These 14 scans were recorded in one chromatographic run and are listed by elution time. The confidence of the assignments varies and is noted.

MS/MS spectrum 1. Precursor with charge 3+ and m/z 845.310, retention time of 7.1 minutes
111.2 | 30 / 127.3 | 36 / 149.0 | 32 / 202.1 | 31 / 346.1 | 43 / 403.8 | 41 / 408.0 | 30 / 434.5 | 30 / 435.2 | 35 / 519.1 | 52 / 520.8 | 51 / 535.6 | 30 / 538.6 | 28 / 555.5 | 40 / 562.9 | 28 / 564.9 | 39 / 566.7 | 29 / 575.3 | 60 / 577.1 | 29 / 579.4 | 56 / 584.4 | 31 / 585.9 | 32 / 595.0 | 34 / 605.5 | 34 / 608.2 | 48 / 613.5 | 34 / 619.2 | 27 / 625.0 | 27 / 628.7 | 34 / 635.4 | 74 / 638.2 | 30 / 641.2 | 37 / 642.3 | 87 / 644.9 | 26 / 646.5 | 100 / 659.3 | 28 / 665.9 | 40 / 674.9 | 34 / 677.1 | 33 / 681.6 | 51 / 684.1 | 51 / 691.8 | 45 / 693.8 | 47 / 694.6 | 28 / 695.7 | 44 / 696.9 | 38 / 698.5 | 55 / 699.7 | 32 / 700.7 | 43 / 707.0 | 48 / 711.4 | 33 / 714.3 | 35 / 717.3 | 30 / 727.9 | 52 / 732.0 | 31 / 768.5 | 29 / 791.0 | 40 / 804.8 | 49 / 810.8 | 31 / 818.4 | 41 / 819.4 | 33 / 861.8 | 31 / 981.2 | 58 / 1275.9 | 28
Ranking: no peptide assigned

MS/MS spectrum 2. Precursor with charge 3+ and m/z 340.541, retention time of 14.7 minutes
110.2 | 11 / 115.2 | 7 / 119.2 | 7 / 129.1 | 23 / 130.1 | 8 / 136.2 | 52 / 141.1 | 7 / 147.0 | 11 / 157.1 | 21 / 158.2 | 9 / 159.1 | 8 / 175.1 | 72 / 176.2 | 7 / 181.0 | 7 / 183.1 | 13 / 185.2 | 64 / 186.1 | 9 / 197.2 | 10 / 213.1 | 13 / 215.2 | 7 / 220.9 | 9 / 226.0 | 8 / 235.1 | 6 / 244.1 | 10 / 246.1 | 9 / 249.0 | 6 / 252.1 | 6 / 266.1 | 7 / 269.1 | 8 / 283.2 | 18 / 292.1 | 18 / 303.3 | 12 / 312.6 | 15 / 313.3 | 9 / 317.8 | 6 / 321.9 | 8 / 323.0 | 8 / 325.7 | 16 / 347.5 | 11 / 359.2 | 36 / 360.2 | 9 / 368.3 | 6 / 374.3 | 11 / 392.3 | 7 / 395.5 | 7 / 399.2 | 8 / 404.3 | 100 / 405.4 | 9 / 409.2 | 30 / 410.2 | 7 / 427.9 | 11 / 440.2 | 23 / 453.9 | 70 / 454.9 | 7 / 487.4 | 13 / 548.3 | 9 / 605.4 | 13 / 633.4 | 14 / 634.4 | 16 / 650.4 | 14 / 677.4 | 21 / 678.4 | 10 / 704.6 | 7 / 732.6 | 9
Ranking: {"IVIERPHR": "98%"}
Chemical formula: C45H78N16O11; Share of listed intensity explained: 40%; Source protein: Small ribosomal subunit protein uS3 (rpsC, A0A1S1P4Z3); Stretches of unproven order: I3-E4, P6-H7
Ion assignments: imm. H at 110.2, y1-H2O or y2++ at 157.1, y1 at 175.1, a2 at 185.2, b2 at 213.1, y4++ at 283.2, y6++ at 404.3, y3 at 409.2, y3 iso1 at 410.2, y7++ at 453.9

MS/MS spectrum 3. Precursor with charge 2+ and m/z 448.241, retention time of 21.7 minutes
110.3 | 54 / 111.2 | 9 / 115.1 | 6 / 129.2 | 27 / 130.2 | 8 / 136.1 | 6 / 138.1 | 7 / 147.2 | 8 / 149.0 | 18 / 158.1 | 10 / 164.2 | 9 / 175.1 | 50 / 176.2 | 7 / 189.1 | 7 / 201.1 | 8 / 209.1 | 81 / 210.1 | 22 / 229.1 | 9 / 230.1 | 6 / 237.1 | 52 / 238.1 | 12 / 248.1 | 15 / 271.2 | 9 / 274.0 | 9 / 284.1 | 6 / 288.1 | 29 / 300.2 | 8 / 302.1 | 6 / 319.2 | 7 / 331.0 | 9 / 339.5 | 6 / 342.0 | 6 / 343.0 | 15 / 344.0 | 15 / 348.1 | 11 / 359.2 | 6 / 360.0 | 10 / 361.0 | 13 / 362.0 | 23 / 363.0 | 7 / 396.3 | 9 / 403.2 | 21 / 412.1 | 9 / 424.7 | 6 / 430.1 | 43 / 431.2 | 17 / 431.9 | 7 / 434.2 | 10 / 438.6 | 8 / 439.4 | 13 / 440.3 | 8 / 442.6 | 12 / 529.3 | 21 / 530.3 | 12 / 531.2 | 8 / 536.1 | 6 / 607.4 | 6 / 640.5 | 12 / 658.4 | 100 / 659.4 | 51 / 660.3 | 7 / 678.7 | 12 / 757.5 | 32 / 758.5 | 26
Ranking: {"HVEQLNR": "90%"}
Chemical formula: C37H62N14O12; Share of listed intensity explained: 22%; Stretches of unproven order: H1-V2, E3-L5
Ion assignments: y1-NH3 at 158.1, y1 at 175.1, a2 at 209.1, b2 at 237.1, y2-H2O at 271.2, b3-H2O at 348.1, precursor-H2O++ at 439.4, b5 at 607.4

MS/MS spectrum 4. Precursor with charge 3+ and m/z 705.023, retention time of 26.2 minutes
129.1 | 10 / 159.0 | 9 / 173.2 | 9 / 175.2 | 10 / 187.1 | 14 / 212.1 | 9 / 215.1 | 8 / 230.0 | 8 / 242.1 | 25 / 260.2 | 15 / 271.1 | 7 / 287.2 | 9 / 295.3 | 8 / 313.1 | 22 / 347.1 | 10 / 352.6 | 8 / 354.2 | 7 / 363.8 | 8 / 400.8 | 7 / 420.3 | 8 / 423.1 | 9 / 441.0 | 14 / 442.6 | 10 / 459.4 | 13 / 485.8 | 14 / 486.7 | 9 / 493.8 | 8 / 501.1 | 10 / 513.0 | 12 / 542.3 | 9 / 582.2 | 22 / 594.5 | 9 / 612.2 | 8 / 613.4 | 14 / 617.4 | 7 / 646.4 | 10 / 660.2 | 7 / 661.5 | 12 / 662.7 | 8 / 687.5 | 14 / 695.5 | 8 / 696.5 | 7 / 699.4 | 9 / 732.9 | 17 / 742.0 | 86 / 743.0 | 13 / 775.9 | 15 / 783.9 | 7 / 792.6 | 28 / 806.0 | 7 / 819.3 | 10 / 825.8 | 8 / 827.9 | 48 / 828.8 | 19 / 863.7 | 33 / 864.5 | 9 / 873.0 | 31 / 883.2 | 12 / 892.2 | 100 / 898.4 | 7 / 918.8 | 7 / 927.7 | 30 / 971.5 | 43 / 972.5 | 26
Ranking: none found

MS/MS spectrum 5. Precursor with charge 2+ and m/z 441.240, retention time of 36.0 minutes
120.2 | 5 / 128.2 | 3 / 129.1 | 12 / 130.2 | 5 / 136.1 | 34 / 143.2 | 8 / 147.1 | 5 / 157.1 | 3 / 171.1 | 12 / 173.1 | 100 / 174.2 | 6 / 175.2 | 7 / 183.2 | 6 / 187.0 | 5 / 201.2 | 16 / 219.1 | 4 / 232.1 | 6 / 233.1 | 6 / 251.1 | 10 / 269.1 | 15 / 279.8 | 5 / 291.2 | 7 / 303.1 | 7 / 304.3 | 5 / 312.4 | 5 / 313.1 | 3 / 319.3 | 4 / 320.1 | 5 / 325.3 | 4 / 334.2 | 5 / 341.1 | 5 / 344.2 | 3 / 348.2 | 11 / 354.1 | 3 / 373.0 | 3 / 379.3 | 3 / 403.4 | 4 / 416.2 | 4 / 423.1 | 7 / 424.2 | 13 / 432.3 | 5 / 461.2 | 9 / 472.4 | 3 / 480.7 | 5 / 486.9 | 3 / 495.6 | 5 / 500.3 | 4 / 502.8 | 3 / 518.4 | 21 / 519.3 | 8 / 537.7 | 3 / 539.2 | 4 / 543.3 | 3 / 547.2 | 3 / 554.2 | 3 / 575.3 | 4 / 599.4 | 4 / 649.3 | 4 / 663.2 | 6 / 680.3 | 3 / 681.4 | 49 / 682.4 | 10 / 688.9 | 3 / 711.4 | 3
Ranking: {"SLYGLGGSK": "85%"}
Chemical formula: C39H64N10O13; Share of listed intensity explained: 54%; Stretches of unproven order: S1-L2, G7-S8
Ion assignments: y1-H2O at 129.1, imm. Y at 136.1, y1 at 147.1, a2 at 173.1, b2-H2O at 183.2, b2 at 201.2, y3 at 291.2, y4 at 348.2, y5 at 461.2, y6-H2O at 500.3, y6 at 518.4, y6 iso1 at 519.3, y7 at 681.4, y7 iso1 at 682.4

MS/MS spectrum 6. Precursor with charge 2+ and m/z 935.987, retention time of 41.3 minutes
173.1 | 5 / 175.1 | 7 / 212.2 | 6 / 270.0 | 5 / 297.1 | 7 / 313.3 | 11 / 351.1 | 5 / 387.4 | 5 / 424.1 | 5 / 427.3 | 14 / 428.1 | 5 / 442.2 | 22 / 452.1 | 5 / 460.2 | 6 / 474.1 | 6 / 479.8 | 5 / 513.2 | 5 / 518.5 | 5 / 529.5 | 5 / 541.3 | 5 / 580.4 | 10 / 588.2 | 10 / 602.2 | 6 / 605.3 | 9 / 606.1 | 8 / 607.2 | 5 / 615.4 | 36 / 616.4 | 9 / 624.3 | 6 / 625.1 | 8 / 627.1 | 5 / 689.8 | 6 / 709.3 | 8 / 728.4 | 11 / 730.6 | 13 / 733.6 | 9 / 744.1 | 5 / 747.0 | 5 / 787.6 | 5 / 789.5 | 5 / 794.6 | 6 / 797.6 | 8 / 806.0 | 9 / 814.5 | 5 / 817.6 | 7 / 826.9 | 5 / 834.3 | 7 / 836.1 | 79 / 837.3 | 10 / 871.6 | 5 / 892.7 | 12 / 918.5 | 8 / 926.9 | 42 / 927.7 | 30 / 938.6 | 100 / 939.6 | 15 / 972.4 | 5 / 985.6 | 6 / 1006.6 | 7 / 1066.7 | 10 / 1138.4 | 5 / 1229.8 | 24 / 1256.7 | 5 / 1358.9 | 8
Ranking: {"EAPNTEYKPLLPNQTR": "99%"}
Chemical formula: C82H131N23O27; Share of listed intensity explained: 52%; Stretches of unproven order: P9-L10, P12-T15
Ion assignments: a2 at 173.1, y1 at 175.1, b5 at 513.2, y5 at 615.4, y5 iso1 at 616.4, b6-H2O at 624.3, y6 at 728.4, y12++ at 730.6, y13++ at 787.6, y14++ at 836.1, y15++ at 871.6, precursor-H2O++ at 926.9, y8 at 938.6, y8 iso1 at 939.6, y9 at 1066.7, y10 at 1229.8, b11 at 1256.7, y11 at 1358.9

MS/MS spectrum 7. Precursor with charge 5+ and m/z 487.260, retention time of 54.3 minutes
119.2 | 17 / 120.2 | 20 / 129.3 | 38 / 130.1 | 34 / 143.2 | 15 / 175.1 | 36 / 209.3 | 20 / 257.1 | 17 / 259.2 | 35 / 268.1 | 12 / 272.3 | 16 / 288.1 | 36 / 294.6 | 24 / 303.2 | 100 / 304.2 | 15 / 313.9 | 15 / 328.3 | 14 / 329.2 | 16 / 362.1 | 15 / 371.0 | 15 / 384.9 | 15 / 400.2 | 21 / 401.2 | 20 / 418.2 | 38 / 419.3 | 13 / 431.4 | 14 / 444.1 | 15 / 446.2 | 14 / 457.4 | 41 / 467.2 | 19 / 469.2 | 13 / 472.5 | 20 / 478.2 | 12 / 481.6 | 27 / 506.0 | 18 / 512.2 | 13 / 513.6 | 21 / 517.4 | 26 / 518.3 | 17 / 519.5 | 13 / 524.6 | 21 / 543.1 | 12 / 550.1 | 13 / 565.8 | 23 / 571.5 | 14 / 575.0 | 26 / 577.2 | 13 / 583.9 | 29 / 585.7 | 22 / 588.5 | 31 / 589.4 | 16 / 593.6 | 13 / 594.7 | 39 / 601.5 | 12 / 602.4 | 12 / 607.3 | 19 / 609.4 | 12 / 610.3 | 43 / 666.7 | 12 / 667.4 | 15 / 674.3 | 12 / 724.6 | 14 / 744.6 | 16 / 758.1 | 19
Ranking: {"TC[+57.0215]HAHPTLTEAIKEAALAVDKR": "99%"}
Chemical formula: C104H174N32O33S; Share of listed intensity explained: 28%; Stretches of unproven order: T1-H5, P6-L8, T9-E10, I12-L17
Ion assignments: y1 at 175.1, y4++ at 259.2, y2 at 303.2, y3 at 418.2, y3 iso1 at 419.3, y4 at 517.4, b10++ at 575.0, y5 at 588.5, b5 at 607.3, b11++ at 610.3, y14++ at 758.1

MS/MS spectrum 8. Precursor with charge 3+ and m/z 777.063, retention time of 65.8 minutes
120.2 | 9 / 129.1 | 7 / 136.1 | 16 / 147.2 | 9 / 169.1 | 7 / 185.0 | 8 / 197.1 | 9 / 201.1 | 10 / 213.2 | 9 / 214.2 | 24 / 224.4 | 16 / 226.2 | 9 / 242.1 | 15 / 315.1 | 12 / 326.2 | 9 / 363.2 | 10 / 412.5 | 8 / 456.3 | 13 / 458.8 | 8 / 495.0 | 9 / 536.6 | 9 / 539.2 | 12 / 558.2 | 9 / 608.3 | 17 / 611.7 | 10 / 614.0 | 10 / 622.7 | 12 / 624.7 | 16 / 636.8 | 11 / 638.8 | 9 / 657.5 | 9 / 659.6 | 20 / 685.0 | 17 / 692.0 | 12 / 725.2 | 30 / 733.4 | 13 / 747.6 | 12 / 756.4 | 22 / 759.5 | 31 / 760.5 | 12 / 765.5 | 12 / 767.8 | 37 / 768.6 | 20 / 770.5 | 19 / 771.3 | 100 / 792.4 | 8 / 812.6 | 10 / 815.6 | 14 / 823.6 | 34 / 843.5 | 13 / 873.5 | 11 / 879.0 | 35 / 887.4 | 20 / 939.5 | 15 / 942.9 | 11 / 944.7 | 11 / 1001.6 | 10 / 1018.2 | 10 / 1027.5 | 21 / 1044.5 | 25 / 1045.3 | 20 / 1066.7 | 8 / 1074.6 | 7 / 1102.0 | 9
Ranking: {"QISNLQQSISDAEQRGENALK": "85%"}
Chemical formula: C95H161N31O37; Share of listed intensity explained: 33%; Source protein: Keratin, type II cytoskeletal 1 (KRT1, P04264); Stretches of unproven order: Q1-I2, S3-L5, S8-I9, S10-D11, A12-E17, N18-L20
Ion assignments: y1-H2O at 129.1, y1 at 147.2, a2 at 214.2, b2 at 242.1, b5-NH3 at 539.2, y10++ at 558.2, y12++ at 659.6, y14++ at 759.5, precursor-H2O+++ at 771.3, b7 at 812.6, y15++ at 823.6, y16++ at 887.4, b17++ at 942.9, y9 or y19++ at 1044.5

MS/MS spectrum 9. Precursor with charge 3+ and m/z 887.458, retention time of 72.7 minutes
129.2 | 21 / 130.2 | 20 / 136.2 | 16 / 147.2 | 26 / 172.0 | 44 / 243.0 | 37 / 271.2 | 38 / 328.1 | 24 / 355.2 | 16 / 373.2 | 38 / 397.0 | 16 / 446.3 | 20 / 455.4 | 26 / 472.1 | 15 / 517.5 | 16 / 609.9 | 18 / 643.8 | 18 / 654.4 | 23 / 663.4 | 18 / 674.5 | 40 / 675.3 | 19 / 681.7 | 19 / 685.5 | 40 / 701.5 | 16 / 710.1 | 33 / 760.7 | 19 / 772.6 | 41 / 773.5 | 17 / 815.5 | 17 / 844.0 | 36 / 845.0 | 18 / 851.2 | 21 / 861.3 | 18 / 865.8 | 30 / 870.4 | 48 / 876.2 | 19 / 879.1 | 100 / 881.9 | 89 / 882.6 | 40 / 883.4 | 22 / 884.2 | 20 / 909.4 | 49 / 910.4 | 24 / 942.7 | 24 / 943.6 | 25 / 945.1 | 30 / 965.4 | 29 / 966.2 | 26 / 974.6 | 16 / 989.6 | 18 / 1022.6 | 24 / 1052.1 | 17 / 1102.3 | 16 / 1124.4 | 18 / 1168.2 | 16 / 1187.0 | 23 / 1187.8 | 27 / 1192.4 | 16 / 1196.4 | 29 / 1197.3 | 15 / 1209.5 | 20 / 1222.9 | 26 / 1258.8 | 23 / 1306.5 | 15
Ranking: {"MLADQDRIFTNLYGLHSPGLEAAK": "90%"}
Chemical formula: C118H186N32O36S; Share of listed intensity explained: 37%; Source protein: NADH-quinone oxidoreductase subunit F (nuoF, A0AAX3WMA2); Stretches of unproven order: L2-D6, R7-I8, F9-L12, Y13-G14, P18-E21
Ion assignments: y1-H2O at 129.2, imm. Y at 136.2, y1 at 147.2, y3-H2O at 271.2, y9++ at 455.4, y18+++ at 663.4, b6 at 674.5, b6 iso1 at 675.3, y7 at 685.5, b12++ at 710.1, y8 at 772.6, y8 iso1 at 773.5, y23+++ at 844.0, precursor-H2O+++ at 881.9, y9 at 909.4, y9 iso1 at 910.4, b8 at 943.6, b16++ at 945.1, y10 at 1022.6, b21++ at 1187.0

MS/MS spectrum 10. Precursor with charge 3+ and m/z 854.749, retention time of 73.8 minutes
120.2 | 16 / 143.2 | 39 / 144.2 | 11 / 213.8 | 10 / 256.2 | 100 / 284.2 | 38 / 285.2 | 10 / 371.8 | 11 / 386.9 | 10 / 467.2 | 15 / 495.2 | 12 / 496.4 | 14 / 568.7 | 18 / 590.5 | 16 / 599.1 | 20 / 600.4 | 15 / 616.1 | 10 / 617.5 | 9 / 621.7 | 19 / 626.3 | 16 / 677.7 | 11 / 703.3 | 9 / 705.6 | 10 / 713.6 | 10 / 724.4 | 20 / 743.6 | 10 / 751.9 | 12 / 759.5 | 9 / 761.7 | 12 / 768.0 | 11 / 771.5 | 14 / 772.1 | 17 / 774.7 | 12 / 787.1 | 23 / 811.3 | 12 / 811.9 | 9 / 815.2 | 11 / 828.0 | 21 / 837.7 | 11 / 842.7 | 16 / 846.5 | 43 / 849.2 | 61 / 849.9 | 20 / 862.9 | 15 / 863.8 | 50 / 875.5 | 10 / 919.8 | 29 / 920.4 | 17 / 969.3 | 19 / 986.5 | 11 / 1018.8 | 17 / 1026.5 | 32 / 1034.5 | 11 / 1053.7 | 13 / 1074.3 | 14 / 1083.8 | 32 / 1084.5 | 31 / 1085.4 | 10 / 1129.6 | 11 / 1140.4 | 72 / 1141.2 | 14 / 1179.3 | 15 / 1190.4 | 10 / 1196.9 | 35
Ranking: unknown

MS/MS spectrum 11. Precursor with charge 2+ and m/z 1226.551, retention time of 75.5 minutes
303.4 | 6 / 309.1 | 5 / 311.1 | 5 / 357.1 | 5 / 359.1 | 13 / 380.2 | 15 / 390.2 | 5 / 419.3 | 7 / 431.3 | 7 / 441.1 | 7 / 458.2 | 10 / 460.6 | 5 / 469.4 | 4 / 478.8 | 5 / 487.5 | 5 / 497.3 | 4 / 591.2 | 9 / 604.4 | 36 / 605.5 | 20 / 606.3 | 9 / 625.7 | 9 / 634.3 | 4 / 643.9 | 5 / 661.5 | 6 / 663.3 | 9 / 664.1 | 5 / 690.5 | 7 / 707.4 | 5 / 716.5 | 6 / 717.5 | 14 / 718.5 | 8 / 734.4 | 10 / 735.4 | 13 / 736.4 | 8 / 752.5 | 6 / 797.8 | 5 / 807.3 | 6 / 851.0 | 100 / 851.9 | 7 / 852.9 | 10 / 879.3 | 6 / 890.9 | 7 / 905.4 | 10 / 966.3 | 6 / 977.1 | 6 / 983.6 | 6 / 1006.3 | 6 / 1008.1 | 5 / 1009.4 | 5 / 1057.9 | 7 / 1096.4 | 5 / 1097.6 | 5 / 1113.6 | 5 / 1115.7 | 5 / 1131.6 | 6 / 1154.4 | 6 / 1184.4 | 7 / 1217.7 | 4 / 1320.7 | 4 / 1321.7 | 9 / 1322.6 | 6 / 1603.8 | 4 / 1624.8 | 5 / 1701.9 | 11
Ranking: no reliable match

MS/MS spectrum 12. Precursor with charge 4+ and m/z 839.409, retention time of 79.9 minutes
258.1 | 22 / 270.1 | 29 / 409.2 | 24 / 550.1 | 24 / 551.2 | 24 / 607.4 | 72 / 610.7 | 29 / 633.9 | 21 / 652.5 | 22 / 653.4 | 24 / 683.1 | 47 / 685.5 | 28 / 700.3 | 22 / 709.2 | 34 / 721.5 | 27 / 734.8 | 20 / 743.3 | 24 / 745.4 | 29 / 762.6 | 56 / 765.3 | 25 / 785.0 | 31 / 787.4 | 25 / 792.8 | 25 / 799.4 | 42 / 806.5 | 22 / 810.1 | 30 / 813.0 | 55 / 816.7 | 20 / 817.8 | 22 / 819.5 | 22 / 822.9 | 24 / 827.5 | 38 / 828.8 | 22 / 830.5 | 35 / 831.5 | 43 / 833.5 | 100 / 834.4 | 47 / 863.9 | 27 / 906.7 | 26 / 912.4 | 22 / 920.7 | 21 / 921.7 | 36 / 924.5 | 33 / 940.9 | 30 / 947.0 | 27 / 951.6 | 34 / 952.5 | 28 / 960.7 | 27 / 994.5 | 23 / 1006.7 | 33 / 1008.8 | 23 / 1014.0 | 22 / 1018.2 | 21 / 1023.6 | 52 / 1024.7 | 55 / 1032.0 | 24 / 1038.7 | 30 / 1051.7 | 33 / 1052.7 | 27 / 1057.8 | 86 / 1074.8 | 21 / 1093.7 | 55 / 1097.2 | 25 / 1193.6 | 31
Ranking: no reliable match

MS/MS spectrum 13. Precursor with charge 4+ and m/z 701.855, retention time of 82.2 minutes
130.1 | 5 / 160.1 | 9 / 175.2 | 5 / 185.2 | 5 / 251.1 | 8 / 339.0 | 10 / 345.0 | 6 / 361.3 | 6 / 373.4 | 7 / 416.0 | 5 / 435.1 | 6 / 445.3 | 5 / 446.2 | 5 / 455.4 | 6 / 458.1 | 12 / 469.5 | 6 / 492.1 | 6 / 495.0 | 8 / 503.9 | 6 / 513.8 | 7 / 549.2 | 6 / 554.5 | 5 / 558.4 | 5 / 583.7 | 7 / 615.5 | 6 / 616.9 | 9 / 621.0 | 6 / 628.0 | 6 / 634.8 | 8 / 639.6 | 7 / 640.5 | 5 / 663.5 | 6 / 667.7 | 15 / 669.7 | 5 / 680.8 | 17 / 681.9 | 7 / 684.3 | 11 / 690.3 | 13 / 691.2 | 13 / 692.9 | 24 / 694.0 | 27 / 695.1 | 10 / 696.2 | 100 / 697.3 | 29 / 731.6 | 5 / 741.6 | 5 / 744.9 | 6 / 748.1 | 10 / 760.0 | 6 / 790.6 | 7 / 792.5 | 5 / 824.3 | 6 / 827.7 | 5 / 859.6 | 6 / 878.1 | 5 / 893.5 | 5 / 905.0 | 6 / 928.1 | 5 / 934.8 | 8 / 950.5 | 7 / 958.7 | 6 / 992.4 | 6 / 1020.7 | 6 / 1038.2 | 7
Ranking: unidentified

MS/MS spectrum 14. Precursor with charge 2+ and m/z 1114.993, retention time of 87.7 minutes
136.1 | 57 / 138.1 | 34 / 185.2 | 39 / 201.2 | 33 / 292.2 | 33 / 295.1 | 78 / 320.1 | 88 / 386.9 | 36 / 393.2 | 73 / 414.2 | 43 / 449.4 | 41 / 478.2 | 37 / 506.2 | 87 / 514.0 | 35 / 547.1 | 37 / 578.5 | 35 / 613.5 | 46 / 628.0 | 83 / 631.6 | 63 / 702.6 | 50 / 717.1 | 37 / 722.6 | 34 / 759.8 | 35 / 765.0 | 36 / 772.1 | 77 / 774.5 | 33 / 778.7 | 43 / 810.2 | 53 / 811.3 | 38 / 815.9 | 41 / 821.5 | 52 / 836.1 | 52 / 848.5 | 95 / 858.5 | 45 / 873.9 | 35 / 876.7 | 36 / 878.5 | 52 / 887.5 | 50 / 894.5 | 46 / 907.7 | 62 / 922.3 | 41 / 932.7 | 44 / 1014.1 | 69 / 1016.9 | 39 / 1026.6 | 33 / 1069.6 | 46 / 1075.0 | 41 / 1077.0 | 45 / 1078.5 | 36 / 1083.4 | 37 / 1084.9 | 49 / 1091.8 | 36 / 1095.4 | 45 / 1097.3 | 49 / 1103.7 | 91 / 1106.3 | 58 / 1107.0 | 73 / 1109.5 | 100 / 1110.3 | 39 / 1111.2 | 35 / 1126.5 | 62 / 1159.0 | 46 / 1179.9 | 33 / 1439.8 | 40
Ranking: {"RYPDVFDEGYGSGVGYGDLY": "45%"}
Ion assignments: imm. Y at 136.1, a2 at 292.2, y2 at 295.1, b2 at 320.1, precursor-H2O++ at 1106.3

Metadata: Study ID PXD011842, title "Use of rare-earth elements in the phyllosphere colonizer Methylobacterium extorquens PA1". This sample is of Methylorubrum extorquens PA1 origin. Sample conditions: strain: PA1; material: bacterial cells; setting: in planta (Arabidopsis thaliana phyllosphere). The digestion used trypsin. The peptide ions were fragmented by HCD; the mass spectrometer was Orbitrap Fusion. Fragment masses are of low resolution, good to about 0.5 m/z.